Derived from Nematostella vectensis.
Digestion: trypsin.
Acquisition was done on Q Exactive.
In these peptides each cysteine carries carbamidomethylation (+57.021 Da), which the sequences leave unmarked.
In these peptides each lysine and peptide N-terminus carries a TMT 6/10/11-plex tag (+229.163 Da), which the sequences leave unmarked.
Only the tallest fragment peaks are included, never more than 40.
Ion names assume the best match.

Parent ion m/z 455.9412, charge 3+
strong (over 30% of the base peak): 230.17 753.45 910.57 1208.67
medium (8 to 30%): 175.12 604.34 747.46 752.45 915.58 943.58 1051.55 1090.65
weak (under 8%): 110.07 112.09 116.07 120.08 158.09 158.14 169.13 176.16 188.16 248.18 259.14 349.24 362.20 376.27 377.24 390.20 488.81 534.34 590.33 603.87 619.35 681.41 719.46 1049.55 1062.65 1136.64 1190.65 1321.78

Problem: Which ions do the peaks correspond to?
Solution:
ion	m/z
Imm-R-NH3	112.09
Imm-F	120.08
y(1)-NH3	158.09
y(1)	175.12
cleaved tag	230.17
y(2)-NH3	259.14
a(1)	362.20
b(1)	390.20
y(6)++	488.81
y(5)	619.35
a(2)	719.46
b(2)	747.46
a(4)	915.58
b(4)	943.58
a(5)	1062.65
b(5)	1090.65

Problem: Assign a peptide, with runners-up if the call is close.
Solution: CKPVFTR [confident, 99%]

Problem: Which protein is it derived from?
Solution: CS domain-containing protein (NEMVEDRAFT_v1g245344, A7SHP9), residues 610 to 616.